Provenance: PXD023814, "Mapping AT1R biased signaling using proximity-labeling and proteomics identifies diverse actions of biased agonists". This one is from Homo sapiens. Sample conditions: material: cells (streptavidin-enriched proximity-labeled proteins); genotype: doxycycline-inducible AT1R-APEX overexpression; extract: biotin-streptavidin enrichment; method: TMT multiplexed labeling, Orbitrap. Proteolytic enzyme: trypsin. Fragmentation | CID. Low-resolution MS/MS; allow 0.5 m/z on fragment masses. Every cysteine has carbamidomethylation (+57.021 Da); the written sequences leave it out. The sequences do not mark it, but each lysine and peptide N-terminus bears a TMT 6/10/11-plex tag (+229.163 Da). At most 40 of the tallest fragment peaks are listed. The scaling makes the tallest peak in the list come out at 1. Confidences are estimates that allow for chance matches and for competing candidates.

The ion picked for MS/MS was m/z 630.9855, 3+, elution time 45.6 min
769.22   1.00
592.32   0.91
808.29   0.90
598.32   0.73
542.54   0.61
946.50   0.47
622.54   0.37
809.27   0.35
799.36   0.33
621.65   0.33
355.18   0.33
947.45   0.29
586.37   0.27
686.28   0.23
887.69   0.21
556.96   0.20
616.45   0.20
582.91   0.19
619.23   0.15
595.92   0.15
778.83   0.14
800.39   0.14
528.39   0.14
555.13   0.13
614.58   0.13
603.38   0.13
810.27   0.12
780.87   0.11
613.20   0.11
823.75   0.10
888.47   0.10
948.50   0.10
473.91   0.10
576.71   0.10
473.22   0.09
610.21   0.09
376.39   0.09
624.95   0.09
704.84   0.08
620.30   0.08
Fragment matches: none
Potential peptides: unassigned
Observed mass: 1889.935 Da